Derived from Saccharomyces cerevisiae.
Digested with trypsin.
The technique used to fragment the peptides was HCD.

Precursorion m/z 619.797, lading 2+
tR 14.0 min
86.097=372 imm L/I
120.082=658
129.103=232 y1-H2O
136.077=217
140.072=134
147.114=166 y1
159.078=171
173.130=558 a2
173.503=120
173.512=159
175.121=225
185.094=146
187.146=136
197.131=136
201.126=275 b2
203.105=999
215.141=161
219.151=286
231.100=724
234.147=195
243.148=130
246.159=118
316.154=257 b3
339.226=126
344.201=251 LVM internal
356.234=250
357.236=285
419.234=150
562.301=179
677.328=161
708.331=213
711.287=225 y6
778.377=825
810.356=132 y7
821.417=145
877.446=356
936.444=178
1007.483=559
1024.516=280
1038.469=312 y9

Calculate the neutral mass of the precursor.
It comes to 1237.579 Da, via (m/z − 1.00728) × 2.

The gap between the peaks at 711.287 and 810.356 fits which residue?
A difference of 99.069 is observed; it matches valine (V), residue mass 99.068.

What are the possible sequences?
{"TVDLVMSC[+57.0215]GEK": "99%"}

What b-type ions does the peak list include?
b2 and b3.

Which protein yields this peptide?
Aspartokinase (HOM3, P10869), residues 138 to 148.

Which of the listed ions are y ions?
y1, y6, y7 and y9.

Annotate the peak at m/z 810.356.
m/z 810.356: y7, the last 7 residues (VMSCGEK), charge 1+.